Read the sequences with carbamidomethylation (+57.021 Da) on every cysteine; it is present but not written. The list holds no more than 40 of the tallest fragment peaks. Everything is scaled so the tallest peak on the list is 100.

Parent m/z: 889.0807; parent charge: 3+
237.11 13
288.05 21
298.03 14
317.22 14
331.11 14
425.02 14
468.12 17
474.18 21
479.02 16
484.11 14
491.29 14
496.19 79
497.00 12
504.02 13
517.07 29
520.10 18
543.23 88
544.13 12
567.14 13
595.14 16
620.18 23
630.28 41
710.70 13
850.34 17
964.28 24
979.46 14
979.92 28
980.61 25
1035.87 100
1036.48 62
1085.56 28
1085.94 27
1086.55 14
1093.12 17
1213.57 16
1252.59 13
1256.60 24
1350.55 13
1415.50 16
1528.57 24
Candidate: [Carbamyl]-EDAHVLYSSEAFPTNFRDPEAAR - unlikely, 25%
Measured neutral mass: 2664.220 Da
Peaks accounted for:
237.11 13 ?
288.05 21 b2
298.03 14 b5++
317.22 14 y3
331.11 14 a3
425.02 14 ?
468.12 17 a4
474.18 21 ?
479.02 16 ?
484.11 14 ?
491.29 14 ?
496.19 79 b4
497.00 12 b4 13C
504.02 13 ?
517.07 29 ?
520.10 18 ?
543.23 88 y5
544.13 12 y5 13C
567.14 13 a5
595.14 16 b5
620.18 23 ?
630.28 41 ?
710.70 13 y12++
850.34 17 ?
964.28 24 ?
979.46 14 ?
979.92 28 y17++
980.61 25 ?
1035.87 100 y18++
1036.48 62 ?
1085.56 28 y19++
1085.94 27 ?
1086.55 14 ?
1093.12 17 ?
1213.57 16 ?
1252.59 13 ?
1256.60 24 y11-NH3
1350.55 13 ?
1415.50 16 ?
1528.57 24 ?

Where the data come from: The proteins underwent trypsin digestion. Fragmentation was done with HCD. MS2 resolution: low (0.5 m/z tolerance).